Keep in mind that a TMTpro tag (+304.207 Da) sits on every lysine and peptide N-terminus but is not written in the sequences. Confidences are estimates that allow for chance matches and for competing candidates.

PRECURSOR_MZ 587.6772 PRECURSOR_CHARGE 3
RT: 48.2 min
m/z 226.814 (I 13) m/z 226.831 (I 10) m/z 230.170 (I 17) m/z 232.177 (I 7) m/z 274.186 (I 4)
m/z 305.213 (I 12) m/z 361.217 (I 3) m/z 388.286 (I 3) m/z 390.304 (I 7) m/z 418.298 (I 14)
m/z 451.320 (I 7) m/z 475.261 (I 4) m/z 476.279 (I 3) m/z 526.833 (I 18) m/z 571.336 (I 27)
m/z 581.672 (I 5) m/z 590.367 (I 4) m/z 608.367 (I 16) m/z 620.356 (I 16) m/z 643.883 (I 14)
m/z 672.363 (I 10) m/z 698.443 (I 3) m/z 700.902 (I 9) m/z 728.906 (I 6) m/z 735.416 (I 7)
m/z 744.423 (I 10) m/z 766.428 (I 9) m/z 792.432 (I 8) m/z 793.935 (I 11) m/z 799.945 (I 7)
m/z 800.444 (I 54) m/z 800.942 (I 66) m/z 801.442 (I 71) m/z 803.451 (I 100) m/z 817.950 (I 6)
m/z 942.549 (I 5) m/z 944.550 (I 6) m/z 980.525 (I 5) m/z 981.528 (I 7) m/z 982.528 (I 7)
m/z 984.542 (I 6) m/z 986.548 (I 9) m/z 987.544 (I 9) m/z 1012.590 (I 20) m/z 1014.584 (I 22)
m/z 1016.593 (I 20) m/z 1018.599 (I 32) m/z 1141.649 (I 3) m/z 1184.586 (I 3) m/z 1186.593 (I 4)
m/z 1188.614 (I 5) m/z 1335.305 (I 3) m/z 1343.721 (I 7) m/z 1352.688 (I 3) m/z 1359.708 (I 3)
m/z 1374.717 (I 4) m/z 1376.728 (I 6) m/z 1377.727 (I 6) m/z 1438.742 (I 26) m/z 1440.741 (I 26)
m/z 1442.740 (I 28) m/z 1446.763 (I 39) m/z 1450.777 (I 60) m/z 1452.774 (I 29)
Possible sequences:
* ISDKYANSVR (confident)
Molecular formula: C65[13C]14H131N17[15N]4O23
Calculated monoisotopic mass: 1760.0078 Da
Share of listed intensity explained: 19%
Cleavages seen: 7 of 9
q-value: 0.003
Neutral mass: 1760.010 Da
Peptide ends: one end was not made by the enzyme
Peak annotations:
- y7++, 571.336
- b4++, 526.833
- b5++, 608.367
- b3, 620.356
- b6++, 643.883
- b1, 418.298
- cleaved tag, 305.213
- b8++, 744.423
- y9++, 672.363
- b7++, 700.902
- y9, 1343.721
- a1, 390.304
- b8-H2O++, 735.416
- parent-H2O+++, 581.672
- y4, 475.261
- y2, 274.186
- y3, 361.217

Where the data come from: Digestion of the proteins employed trypsin. For these measurements the instrument was Orbitrap Fusion Lumos.